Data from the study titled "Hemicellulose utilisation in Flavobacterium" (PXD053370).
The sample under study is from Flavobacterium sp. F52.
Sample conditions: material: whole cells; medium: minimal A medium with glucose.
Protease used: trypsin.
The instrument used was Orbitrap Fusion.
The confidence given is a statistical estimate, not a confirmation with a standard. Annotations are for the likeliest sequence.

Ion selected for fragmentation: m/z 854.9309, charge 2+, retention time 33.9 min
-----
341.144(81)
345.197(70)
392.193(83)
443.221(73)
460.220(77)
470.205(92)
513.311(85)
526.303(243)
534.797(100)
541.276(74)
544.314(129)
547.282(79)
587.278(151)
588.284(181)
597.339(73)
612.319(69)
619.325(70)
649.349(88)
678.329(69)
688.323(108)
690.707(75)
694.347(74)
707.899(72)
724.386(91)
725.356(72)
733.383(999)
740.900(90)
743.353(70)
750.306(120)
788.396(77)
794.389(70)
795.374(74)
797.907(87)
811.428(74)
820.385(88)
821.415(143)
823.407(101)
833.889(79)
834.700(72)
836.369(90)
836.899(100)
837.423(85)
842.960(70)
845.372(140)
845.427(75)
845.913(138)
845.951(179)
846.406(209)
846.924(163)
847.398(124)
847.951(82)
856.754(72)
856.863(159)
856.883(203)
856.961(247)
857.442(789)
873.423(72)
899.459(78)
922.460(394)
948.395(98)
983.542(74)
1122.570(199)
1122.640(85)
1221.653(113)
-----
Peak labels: 392.19 y3 +NMK; 619.33 y5 +NI; 821.42 y7 +TT; 922.46 y8 +T; 1122.57 y10 +TV; 1221.65 y11 +V; 733.38 y13^2 +PF; 797.91 y14^2 +E; 341.14 b3 +NEP; 587.28 b5 +FV; 688.32 b6 +T; 724.39 y13-H2O^2; 470.21 b4-H2O; 845.91 p-H2O^2; 846.41 p-NH3^2; 443.22 int TNIN
Best candidate: NEPFVTVTTTNINMK, 99%
Error: -1.7 ppm
Explained intensity: 35%
Bonds covered: 10 of 14
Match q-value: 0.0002
Protein: N-acetyl-gamma-glutamyl-phosphate reductase (argC, A0AAC9D5R4)
Measured neutral mass: 1707.847 Da